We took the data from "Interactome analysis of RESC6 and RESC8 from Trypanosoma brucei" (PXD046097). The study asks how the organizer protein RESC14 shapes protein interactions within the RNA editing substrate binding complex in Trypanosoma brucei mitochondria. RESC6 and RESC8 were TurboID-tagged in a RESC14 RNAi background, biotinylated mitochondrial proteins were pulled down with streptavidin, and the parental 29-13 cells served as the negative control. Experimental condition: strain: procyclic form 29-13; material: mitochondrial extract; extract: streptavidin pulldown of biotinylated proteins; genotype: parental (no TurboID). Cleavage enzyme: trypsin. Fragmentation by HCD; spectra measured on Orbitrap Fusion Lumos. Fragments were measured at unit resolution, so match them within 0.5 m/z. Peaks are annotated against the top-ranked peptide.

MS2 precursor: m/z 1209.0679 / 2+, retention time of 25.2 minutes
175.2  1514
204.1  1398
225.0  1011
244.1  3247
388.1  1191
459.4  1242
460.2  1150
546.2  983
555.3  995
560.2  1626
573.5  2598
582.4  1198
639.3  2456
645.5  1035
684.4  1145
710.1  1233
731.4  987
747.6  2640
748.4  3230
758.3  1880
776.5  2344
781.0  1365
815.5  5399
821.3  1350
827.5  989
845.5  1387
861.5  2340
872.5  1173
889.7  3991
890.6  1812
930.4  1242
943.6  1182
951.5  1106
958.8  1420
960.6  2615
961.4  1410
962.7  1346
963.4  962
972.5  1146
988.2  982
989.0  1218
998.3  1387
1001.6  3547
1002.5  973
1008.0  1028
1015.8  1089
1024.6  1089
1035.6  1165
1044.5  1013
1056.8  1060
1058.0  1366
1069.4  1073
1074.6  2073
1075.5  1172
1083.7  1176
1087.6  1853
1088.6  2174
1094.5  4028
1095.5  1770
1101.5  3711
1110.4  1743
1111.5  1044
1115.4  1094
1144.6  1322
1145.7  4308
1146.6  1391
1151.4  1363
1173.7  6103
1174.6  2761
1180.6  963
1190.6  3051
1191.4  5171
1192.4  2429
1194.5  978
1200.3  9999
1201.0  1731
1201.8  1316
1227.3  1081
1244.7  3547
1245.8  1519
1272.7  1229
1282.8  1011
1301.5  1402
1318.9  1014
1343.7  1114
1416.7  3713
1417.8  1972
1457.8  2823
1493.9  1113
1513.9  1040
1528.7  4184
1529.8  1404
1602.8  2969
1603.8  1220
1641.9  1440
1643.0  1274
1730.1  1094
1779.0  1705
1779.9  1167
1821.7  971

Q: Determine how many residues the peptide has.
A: It has 27 residues.

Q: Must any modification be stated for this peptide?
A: Nope.

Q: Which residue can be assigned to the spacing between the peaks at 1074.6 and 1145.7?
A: Between the peaks lies a gap of 71.1, matching alanine (A), for which the residue mass is 71.0.

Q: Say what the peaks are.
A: 244.1 = y2; 459.4 = y5; 573.5 = y7; 639.3 = b7; 684.4 = y8-17; 748.4 = a8; 776.5 = b8; 815.5 = y10; 861.5 = a9; 872.5 = b9-17; 930.4 = y11; 943.6 = b10-17; 958.8 = y21^2; 960.6 = b10; 961.4 = b10+i; 1001.6 = y12; 1002.5 = y12+i; 1074.6 = b11; 1075.5 = b11+i; 1145.7 = b12; 1146.6 = b12+i; 1173.7 = y14; 1174.6 = y14+i; 1200.3 = prec-18^2; 1244.7 = b13; 1245.8 = b13+i; 1272.7 = y15; 1343.7 = y16; 1416.7 = b15; 1417.8 = b15+i; 1457.8 = y17; 1528.7 = y18; 1529.8 = y18+i; 1602.8 = b17; 1603.8 = b17+i; 1641.9 = y19; 1643.0 = y19+i; 1779.0 = y20; 1779.9 = y20+i

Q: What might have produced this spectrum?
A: GAANSTHHLANAVGDADGGQGGAGSPK (high)